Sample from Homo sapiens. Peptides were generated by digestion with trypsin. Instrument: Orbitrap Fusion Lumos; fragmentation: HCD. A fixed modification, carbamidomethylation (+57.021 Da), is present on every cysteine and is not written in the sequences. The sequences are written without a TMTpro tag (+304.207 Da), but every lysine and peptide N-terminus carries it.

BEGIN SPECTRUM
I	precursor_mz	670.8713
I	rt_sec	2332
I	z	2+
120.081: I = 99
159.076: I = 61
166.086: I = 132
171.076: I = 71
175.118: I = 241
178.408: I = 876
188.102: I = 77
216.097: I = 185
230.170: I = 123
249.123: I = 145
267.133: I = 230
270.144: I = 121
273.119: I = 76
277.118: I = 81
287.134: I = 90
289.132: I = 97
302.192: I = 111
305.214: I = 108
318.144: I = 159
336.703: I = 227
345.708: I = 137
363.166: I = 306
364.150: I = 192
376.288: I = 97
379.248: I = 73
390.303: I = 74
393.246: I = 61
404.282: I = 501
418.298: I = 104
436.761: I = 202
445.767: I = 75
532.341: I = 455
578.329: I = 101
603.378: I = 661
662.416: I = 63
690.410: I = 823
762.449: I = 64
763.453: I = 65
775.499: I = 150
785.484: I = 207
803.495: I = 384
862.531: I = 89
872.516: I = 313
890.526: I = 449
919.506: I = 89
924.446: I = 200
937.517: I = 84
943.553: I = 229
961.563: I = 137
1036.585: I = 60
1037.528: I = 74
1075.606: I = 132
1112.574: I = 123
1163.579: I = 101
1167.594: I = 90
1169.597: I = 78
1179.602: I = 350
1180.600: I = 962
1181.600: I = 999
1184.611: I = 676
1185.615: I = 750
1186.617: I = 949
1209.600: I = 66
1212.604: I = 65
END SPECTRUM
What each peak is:
y1 +R 175.118
b1 +L 418.298
b2 +C 578.329
b4 +LA 762.449
y2-NH3 289.132
a1 390.303
cleaved tag 305.214
Assignment: LCLASSVMR [good]
Modified residues: only the fixed ones
Elemental formula: C50[13C]7H102N14[15N]2O16S2
Bond coverage: 4 of 8
From protein: Bromodomain-containing protein 8 (BRD8, Q9H0E9)
Residues: 25-33
Protein's organism: Homo sapiens